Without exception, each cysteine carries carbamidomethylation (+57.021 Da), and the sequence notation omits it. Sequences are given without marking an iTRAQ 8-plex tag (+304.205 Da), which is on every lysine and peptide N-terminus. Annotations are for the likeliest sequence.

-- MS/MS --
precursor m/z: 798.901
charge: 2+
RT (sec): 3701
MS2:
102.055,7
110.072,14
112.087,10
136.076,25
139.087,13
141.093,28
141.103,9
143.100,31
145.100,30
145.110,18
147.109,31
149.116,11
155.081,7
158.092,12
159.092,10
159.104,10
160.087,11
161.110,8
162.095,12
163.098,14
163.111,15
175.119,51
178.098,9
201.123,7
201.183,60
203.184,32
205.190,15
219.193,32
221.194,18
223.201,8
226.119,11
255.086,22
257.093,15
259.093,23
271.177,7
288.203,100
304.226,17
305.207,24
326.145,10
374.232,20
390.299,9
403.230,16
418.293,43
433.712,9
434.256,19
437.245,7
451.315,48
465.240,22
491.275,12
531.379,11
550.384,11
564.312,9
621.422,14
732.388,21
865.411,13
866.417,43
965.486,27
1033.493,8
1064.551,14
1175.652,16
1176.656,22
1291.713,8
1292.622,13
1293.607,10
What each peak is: 175.12 -> y1; 288.20 -> y2; 403.23 -> y3; 732.39 -> y6; 1033.49 -> y8; 465.24 -> b1; 564.31 -> b2; 865.41 -> b4; 158.09 -> y1-NH3; 271.18 -> y2-NH3; 437.25 -> a1; 112.09 -> imm. R-NH3; 159.09 -> imm. W
ID: CVWDLTDDLR
Confidence: 99%
Modified residues: only the fixed ones | Elemental formula: C62[13C]7H109N18[15N]O22S | Calculated mass: 1595.7920 Da | Matched intensity: 23% | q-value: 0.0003 | Species: Homo sapiens | Order not shown by the fragments: W3-D4, L5-D7

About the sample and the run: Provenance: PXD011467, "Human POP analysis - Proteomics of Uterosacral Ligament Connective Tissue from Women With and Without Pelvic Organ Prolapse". In terms of species, the sample is from Homo sapiens. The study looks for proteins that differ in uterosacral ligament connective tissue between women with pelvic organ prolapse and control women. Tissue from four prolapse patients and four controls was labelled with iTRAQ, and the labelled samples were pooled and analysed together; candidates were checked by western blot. The sample: material: uterosacral ligament connective tissue. Digestion enzyme: trypsin. For these measurements the instrument was Q Exactive.